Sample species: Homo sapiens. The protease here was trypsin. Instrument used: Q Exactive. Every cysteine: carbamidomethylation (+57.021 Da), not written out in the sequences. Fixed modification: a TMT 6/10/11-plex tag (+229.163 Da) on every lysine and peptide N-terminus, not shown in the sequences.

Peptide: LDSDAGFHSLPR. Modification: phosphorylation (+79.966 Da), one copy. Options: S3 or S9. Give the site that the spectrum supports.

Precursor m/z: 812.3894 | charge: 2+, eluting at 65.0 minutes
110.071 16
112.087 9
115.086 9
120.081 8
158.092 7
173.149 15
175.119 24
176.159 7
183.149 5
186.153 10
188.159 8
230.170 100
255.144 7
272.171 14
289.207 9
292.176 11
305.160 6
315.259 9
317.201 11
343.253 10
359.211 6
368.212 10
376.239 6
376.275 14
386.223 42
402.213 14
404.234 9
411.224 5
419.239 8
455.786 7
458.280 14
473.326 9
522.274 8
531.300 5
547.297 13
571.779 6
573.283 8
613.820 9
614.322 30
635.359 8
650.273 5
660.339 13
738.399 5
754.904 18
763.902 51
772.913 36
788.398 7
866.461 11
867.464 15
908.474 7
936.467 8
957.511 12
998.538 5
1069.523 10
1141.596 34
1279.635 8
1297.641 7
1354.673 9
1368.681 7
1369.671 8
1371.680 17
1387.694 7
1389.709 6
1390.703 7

S9 fits b4 at 660.339 and b6 at 788.398; the alternative, S3, fails to. Result: site S9, LDSDAGFHS(+79.97)LPR.

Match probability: 0.99
Explained peaks: 230.170: intact tag; 175.119: y1; 110.071: Imm-H; 272.171: y2; 458.280: b2; 660.339: b4; 866.461: y8-98; 343.253: b1; 315.259: a1; 112.087: Imm-R-17; 120.081: Imm-F; 788.398: b6; 255.144: y2-17; 158.092: y1-17; 738.399: y6-98